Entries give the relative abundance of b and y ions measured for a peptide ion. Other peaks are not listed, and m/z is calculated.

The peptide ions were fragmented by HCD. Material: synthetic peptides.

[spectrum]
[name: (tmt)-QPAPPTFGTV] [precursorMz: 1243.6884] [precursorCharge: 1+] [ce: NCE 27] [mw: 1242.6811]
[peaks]
718.377, int 100 = y7;
526.319, int 53 = b3;
886.467, int 40 = y9;
358.229, int 25 = b1;
968.540, int 13 = b7;
821.472, int 7 = b6;
1126.609, int 5 = b9;
455.282, int 4 = b2;
623.371, int 4 = b4;
1025.562, int 4 = b8;
621.324, int 3 = y6;
789.414, int 2 = y8

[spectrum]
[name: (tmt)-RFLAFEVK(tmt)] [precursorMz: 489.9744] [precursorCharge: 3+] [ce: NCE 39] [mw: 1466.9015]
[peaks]
376.276, int 100 = y1;
475.344, int 90 = y2;
604.387, int 58 = y3;
497.290, int 54 = b6^2;
993.572, int 35 = b6;
193.639, int 27 = b1^2;
751.455, int 27 = y4;
359.234, int 21 = b4^2;
717.461, int 21 = b4;
432.768, int 18 = b5^2;
323.716, int 15 = b3^2;
822.492, int 14 = y5;
386.271, int 13 = b1;
267.173, int 12 = b2^2;
646.424, int 12 = b3;
864.529, int 11 = b5;
533.340, int 7 = b2;
546.824, int 6 = b7^2;
1092.640, int 5 = b7;
935.576, int 4 = y6;
1082.645, int 4 = y7;
238.176, int 2 = y2^2

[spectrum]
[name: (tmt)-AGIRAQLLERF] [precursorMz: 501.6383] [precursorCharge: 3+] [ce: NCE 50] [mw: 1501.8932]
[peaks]
358.229, int 100 = b2;
120.081, int 84 = immonium F;
471.313, int 57 = b3;
301.207, int 41 = b1;
413.758, int 40 = b6^2;
322.187, int 25 = y2;
166.086, int 20 = y1;
314.211, int 19 = b4^2;
470.301, int 19 = b7^2;
564.314, int 12 = y4;
226.119, int 10 = y3^2;
677.398, int 9 = y5;
698.451, int 9 = b5;
591.364, int 7 = b9^2;
451.230, int 6 = y3;
349.729, int 5 = b5^2;
876.494, int 5 = y7;
805.457, int 4 = y6

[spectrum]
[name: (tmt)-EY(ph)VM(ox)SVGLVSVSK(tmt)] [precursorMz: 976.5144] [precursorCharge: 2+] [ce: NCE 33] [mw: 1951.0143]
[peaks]
649.408, int 100 = y4;
918.582, int 100 = y7;
463.308, int 89 = y2;
376.276, int 53 = y1;
359.213, int 41 = b1;
748.477, int 41 = y5;
701.311, int 38 = b3;
602.242, int 30 = b2;
562.376, int 29 = y3;
1104.683, int 27 = y9;
1017.651, int 21 = y8;
1303.621, int 20 = b9;
848.346, int 17 = b4;
1034.447, int 15 = b6;
861.561, int 14 = y6;
1204.552, int 14 = b8;
1251.718, int 10 = y10;
1091.468, int 9 = b7;
1350.786, int 4 = y11;
1489.721, int 4 = b11;
1593.816, int 3 = y12

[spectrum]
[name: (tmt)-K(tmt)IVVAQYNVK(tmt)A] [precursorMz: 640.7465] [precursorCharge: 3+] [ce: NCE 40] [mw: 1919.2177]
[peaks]
400.294, int 100 = b3^2;
350.760, int 54 = b2^2;
449.828, int 52 = b4^2;
549.376, int 51 = b6^2;
447.313, int 47 = y2;
485.347, int 47 = b5^2;
294.218, int 24 = b1^2;
660.424, int 24 = y4;
823.488, int 22 = y5;
546.381, int 20 = y3;
587.428, int 15 = b1;
799.581, int 15 = b3;
687.929, int 14 = b8^2;
898.649, int 14 = b4;
700.512, int 12 = b2;
969.686, int 12 = b5;
1022.583, int 12 = y7;
630.908, int 9 = b7^2;
951.546, int 7 = y6;
1097.745, int 7 = b6;
1121.652, int 6 = y8;
737.463, int 3 = b9^2;
1220.720, int 3 = y9

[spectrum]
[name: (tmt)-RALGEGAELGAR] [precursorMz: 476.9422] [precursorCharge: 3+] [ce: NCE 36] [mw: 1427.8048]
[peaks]
507.283, int 100 = b8^2;
416.262, int 59 = y4;
175.119, int 53 = y1;
592.335, int 53 = b10^2;
303.178, int 41 = y3;
673.363, int 41 = y7;
545.304, int 32 = y5;
378.732, int 26 = b5^2;
442.761, int 26 = b7^2;
563.825, int 21 = b9^2;
407.243, int 18 = b6^2;
193.639, int 15 = b1^2;
616.341, int 15 = y6;
859.427, int 15 = y9;
1013.558, int 15 = b8;
627.854, int 12 = b11^2;
229.158, int 6 = b2^2;
246.156, int 6 = y2;
314.211, int 6 = b4^2;
802.405, int 6 = y8;
813.478, int 6 = b6;
884.515, int 6 = b7;
972.511, int 6 = y10;
1043.548, int 6 = y11;
285.700, int 3 = b3^2;
756.457, int 3 = b5

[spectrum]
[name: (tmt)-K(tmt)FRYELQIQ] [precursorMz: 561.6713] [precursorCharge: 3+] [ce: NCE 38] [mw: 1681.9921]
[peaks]
712.427, int 100 = b7^2;
147.076, int 47 = y1;
591.855, int 47 = b5^2;
648.397, int 42 = b6^2;
260.160, int 10 = y2;
445.802, int 5 = b3^2;
768.969, int 4 = b8^2;
294.218, int 2 = b1^2;
527.334, int 2 = b4^2;
1295.788, int 2 = b6;
587.428, int 1 = b1;
1182.703, int 1 = b5;
1423.846, int 1 = b7

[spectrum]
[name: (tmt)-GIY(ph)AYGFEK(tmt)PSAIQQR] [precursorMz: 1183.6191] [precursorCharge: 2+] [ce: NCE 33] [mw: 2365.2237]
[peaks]
799.442, int 100 = y7;
175.119, int 50 = y1;
400.276, int 46 = b2;
1156.700, int 44 = y8;
287.192, int 39 = b1;
1210.538, int 29 = b8;
431.236, int 28 = y3;
714.343, int 27 = b4;
877.406, int 27 = b5;
643.305, int 22 = b3;
1489.832, int 22 = y11;
1567.796, int 21 = b9;
1096.563, int 18 = b15^2;
303.178, int 15 = y2;
544.320, int 14 = y4;
934.427, int 13 = b6;
615.357, int 12 = y5;
1285.743, int 11 = y9;
1081.496, int 9 = b7;
1652.896, int 9 = y12;
745.420, int 8 = y11^2;
862.470, int 8 = y13^2;
1032.534, int 8 = b14^2;
578.854, int 7 = y8^2;
702.389, int 7 = y6;
784.402, int 5 = b9^2;
826.952, int 5 = y12^2;
911.963, int 5 = b12^2;
968.505, int 5 = b13^2

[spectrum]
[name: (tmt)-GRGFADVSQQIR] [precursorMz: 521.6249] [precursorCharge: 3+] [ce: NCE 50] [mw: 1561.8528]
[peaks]
417.227, int 100 = b6^2;
175.119, int 53 = y1;
631.352, int 18 = y5;
222.150, int 16 = b2^2;
833.447, int 11 = b6;
730.421, int 9 = y6;
287.192, int 8 = b1;
288.203, int 8 = y2;
250.661, int 6 = b3^2;
359.714, int 6 = b5^2;
510.277, int 6 = b8^2;
416.262, int 5 = y3;
466.761, int 5 = b7^2;
324.195, int 4 = b4^2;
544.320, int 4 = y4;
845.448, int 4 = y7;
916.485, int 3 = y8;
316.180, int 2 = y5^2;
443.293, int 2 = b2;
574.307, int 2 = b9^2;
647.383, int 2 = b4;
718.420, int 2 = b5;
1120.575, int 2 = y10;
932.515, int 1 = b7;
1019.547, int 1 = b8

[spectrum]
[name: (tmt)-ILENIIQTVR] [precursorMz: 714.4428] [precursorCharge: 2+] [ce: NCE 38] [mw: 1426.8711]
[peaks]
699.424, int 100 = b4;
812.508, int 96 = b5;
343.254, int 92 = b1;
1085.631, int 86 = y9;
175.119, int 76 = y1;
925.592, int 48 = b6;
843.505, int 43 = y7;
456.338, int 36 = b2;
585.381, int 36 = b3;
972.547, int 36 = y8;
616.378, int 16 = y5;
1053.651, int 16 = b7;
274.187, int 12 = y2;
729.462, int 12 = y6;
503.294, int 11 = y4;
375.235, int 10 = y3;
1154.698, int 8 = b8

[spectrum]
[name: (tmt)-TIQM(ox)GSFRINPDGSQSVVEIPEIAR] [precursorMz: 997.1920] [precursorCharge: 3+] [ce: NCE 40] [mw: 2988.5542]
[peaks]
1384.743, int 100 = y13;
175.119, int 68 = y1;
331.218, int 64 = b1;
585.336, int 60 = y5;
698.420, int 55 = y6;
359.240, int 38 = y3;
444.302, int 38 = b2;
572.361, int 33 = b3;
926.531, int 28 = y8;
827.462, int 24 = y7;
1112.631, int 24 = y10;
1596.823, int 18 = y15;
1025.599, int 16 = y9;
1136.090, int 14 = y21^2;
1327.722, int 10 = y12;
246.156, int 9 = y2;
1240.690, int 9 = y11;
1064.063, int 7 = y19^2;
803.416, int 6 = b12^2;
1107.579, int 6 = y20^2;
697.377, int 5 = b10^2;
982.989, int 5 = b16^2;
1499.770, int 5 = y14;
863.449, int 4 = b6;
1710.866, int 4 = y16;
488.283, int 3 = y4;
875.443, int 3 = b14^2;
1032.523, int 3 = b17^2;
1146.578, int 3 = b19^2;
1823.950, int 3 = y17;
719.396, int 2 = b4;
831.927, int 2 = b13^2;
939.472, int 2 = b15^2

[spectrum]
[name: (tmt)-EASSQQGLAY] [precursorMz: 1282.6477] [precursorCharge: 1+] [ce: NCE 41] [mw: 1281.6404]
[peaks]
359.213, int 100 = b1;
430.250, int 61 = b2;
517.282, int 60 = b3;
604.314, int 38 = b4;
732.373, int 32 = b5;
860.431, int 21 = b6;
917.453, int 17 = b7;
182.081, int 3 = y1;
253.118, int 2 = y2;
1030.537, int 1 = b8

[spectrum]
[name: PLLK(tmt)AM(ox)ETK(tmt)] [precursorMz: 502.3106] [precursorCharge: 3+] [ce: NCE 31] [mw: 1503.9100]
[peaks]
647.894, int 100 = y7^2;
376.276, int 79 = y1;
606.366, int 77 = y3;
341.247, int 76 = b4^2;
591.352, int 71 = y6^2;
211.144, int 67 = b2;
477.323, int 50 = y2;
376.765, int 30 = b5^2;
824.439, int 27 = y5;
753.401, int 24 = y4;
704.436, int 20 = y8^2;
450.283, int 14 = b6^2;
514.804, int 14 = b7^2;
324.228, int 13 = b3;
681.486, int 11 = b4;
752.523, int 6 = b5;
377.204, int 5 = y4^2;
565.328, int 5 = b8^2;
412.723, int 2 = y5^2

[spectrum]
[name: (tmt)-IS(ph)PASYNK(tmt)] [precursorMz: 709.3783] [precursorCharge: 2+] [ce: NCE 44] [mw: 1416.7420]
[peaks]
376.276, int 100 = y1;
343.254, int 84 = b1;
490.319, int 68 = y2;
908.504, int 51 = y6;
740.414, int 41 = y4;
653.382, int 35 = y3;
811.451, int 18 = y5